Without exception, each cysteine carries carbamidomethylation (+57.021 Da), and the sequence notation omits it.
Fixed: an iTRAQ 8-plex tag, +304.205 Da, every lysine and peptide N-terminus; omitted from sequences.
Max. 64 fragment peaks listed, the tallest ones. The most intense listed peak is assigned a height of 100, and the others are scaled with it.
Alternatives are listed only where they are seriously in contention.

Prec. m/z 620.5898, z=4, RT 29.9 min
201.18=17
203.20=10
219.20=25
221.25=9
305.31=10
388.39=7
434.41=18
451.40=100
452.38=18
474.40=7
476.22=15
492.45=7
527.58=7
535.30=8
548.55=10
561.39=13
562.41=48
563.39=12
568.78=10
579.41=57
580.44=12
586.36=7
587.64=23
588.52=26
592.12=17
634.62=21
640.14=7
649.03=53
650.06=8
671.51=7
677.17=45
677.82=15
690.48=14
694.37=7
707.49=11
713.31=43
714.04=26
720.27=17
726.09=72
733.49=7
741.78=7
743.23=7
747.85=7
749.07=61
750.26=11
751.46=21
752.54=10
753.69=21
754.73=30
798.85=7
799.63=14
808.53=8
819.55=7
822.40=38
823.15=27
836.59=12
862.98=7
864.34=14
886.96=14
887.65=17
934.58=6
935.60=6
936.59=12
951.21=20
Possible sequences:
* ETSELKEAM(+15.99)EQQK [0.99]
Monoisotopic mass: 2478.3404 Da
Matched intensity: 52%
Cleavages seen: 11 of 12
Protein match: Ribosome-binding protein 1 (Rrbp1, F1M853)
Residues: 1049-1061
Precursor neutral mass: 2478.330 Da
Order taken from the database: S3-E4
Matched peaks:
b1	434.41
y1	451.40
y1 13C	452.38
y5++	492.45
b2	535.30
y2-H2O	561.39
y2-NH3	562.41
y2-NH3 13C	563.39
y2	579.41
y2 13C	580.44
b6-H2O++	640.14
b6++	649.03
y3-NH3	690.48
y3	707.49
b7++	713.31
b4-H2O	733.49
b8++	749.07
b4	751.46
b4 13C	752.54
y8++	808.53
y4-NH3	819.55
b9++	822.40
y4	836.59
b5	864.34
b10++	886.96
b11++	951.21

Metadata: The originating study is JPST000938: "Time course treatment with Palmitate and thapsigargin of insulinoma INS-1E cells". This sample is of Rattus rattus origin. Conditions of this sample: material: INS-1E insulinoma cells; strain: INS-1E. The digestion used trypsin. Mass spectrometer: LTQ Orbitrap Velos. Fragmentation method: CID. Fragment m/z values are accurate only to about 0.5.